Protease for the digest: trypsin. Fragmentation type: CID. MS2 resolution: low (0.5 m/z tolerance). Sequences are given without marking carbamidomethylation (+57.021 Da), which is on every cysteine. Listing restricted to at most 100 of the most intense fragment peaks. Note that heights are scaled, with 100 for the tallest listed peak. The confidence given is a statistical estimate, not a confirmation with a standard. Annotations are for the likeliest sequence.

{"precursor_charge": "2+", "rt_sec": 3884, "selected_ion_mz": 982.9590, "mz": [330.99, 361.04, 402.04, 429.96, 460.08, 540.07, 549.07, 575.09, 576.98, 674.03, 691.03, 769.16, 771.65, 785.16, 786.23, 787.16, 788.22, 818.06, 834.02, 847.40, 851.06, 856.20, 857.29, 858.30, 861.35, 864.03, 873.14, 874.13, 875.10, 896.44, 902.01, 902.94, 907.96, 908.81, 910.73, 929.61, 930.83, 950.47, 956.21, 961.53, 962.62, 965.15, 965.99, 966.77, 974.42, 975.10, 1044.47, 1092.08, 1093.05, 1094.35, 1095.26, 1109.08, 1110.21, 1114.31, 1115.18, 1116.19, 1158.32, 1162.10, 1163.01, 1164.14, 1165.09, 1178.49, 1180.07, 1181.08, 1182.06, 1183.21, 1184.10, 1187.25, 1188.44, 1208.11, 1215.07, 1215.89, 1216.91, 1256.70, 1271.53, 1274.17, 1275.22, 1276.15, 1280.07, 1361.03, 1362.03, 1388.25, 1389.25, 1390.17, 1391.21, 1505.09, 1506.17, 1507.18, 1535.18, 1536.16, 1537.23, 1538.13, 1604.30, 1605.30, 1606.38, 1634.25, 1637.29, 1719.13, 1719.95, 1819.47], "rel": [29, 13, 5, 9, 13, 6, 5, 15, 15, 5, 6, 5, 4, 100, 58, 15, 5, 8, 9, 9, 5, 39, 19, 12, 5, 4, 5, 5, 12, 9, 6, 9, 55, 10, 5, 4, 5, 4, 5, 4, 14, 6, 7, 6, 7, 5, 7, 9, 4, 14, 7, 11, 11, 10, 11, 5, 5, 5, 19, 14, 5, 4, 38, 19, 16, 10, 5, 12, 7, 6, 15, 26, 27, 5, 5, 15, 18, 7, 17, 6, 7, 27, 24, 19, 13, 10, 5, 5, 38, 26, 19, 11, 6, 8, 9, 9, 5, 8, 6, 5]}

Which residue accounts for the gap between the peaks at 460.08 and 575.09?
The residue matching the gap of 115.01 is aspartate (D), residue mass 115.03.

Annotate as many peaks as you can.
785.16 (y7), 786.23 (y7 isotope), 856.20 (y8), 1180.07 (b10), 330.99 (b3), 1388.25 (y12), 1389.25 (y12 isotope), 857.29 (y8 isotope), 1181.08 (b10 isotope), 576.98 (b5), 575.09 (y5), 1274.17 (y11), 361.04 (y3), 460.08 (y4), 1109.08 (b9), 1114.31 (y10), 1092.08 (b9-NH3), 902.94 (y16(2+)), 834.02 (b7-NH3), 429.96 (b4), 691.03 (b6), 1604.30 (b14), 549.07 (a5), 1162.10 (b10-H2O), 402.04 (a4), 674.03 (b6-NH3), 874.13 (y15(2+)), 851.06 (b7), 1093.05 (b9-NH3 isotope)

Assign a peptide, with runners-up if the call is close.
1) CGLVFNCEEAPLDVDVK [0.99]

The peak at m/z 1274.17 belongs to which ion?
m/z 1274.17 is due to y11, that is, the last 11 residues (CEEAPLDVDVK), charge 1+.

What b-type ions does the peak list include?
b3, b4, b5, b6, b7, b9, b10 and b14.